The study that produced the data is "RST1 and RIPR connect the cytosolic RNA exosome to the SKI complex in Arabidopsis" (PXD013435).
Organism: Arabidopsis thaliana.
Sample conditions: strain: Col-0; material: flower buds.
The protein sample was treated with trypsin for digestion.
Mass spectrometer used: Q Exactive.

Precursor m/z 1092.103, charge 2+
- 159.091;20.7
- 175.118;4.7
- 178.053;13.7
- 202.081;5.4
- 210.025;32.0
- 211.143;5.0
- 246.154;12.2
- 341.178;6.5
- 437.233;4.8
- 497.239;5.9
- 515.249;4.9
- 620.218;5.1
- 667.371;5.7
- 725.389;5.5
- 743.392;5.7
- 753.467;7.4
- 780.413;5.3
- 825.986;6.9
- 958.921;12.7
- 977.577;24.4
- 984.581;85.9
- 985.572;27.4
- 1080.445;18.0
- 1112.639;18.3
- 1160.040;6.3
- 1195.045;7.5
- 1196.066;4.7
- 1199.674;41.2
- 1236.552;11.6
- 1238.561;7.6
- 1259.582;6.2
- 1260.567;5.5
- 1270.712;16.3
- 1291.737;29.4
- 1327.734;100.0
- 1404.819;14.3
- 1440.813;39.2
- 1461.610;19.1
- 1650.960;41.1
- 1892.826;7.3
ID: ALSSSSPILGASQPATATALIAR
Confidence: fairly confident
Modified residues: none; Chemical formula: C94H163N27O32; Intensity explained: 56%; Source protein: Arogenate dehydratase/prephenate dehydratase 6, chloroplastic (ADT6, Q9SGD6); Position in protein: 3-25; Taxon: Arabidopsis thaliana; Neutral mass: 2182.191 Da; Order taken from the database: A1-S6, P7-I8, P14-I21
Annotated peaks: y1 at 175.118, y2 at 246.154, y10 at 984.581, y11 at 1112.639, y12 at 1199.674, y13 at 1270.712, y14 at 1327.734, y15 at 1440.813, y17 at 1650.960, y17^2 at 825.986, b8 at 743.392, b4-H2O at 341.178, b6-H2O at 515.249, b8-H2O at 725.389, internal-PI at 211.143